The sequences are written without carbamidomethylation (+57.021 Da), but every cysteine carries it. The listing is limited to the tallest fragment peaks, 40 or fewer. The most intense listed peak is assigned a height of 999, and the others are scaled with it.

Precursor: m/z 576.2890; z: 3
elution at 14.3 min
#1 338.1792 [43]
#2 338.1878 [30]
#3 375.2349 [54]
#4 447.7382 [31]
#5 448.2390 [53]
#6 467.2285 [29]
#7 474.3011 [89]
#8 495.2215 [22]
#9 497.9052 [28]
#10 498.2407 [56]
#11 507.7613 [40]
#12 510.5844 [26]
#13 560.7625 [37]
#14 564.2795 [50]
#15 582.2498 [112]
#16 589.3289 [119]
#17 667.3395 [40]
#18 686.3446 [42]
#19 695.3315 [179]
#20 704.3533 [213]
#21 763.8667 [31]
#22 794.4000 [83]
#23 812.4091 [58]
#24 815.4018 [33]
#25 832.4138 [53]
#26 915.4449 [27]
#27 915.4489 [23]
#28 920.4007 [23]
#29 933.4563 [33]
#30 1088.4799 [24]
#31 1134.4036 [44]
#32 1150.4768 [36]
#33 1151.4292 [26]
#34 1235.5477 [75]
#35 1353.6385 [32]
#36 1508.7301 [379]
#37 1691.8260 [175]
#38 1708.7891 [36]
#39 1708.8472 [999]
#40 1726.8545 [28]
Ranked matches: {"SLHEDIVTQDDVSIR": 0.99}
Mods: none | Theoretical neutral mass: 1725.8533 Da | Matched intensity: 48% | Organism: Akkermansia muciniphila | Observed mass: 1725.845 Da
Peak identities:
b3: 338.1792
y3: 375.2349
b4: 467.2285
y4: 474.3011
y9-H2O++: 507.7613
b10-H2O++: 560.7625
b5: 582.2498
y5: 589.3289
a6: 667.3395
y6-H2O: 686.3446
b6: 695.3315
y6: 704.3533
y13++: 763.8667
b7: 794.4000
y7: 832.4138
y8-H2O: 915.4489
y8: 933.4563
b11-H2O: 1235.5477
y13-H2O: 1508.7301
p: 1726.8545

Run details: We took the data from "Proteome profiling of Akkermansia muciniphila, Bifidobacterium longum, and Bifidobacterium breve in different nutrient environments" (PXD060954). Sample: Akkermansia muciniphila ATCC BAA-835. The sample: strain: ATCC BAA-835; treatment: monoculture; medium: BHI base medium; material: cell pellet; time: 24 h. Digestion was done with trypsin. The instrument used was timsTOF Pro.